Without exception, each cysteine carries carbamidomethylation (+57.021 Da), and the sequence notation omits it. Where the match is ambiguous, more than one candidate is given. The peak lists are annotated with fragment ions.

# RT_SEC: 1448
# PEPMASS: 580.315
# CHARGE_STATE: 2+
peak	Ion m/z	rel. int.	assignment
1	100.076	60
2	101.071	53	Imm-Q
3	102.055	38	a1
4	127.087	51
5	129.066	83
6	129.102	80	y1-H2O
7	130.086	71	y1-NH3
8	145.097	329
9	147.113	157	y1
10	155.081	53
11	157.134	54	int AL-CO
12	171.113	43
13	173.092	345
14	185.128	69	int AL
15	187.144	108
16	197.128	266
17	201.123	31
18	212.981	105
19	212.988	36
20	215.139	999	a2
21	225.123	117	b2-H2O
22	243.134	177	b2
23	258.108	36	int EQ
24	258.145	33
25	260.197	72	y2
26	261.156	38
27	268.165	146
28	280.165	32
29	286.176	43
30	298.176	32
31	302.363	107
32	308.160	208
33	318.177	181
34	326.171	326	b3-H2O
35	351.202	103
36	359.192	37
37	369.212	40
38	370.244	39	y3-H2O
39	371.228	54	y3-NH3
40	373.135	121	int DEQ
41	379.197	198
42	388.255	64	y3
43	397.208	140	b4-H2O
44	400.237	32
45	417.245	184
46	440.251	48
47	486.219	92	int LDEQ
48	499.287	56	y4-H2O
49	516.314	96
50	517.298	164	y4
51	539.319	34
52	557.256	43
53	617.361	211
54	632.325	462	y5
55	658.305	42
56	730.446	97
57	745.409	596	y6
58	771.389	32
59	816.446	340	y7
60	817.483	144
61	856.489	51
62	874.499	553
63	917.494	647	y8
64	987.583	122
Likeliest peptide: EITALDEQIK
Confidence: 0.99
Competing matches: n/a
Mods: none; Elemental formula: C50H86N12O19; Cleavages seen: 8 of 9; Observed mass: 1158.615 Da; Stretches of unproven order: E1-I2
Probable co-eluting peptide: ATIGSITVVGNK/2 at m/z 580.34, with b2 173.092, y2 261.156, b3 286.176, y3 318.177, y4 417.245, y5 516.314, y6 617.361, y7 730.446, y8 817.483, y9 874.499, y10 987.583

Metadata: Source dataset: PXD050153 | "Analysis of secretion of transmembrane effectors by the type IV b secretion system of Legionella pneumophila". Taxon: Legionella pneumophila. The proteins had been digested by trypsin. Instrument: Q Exactive; fragmentation: HCD.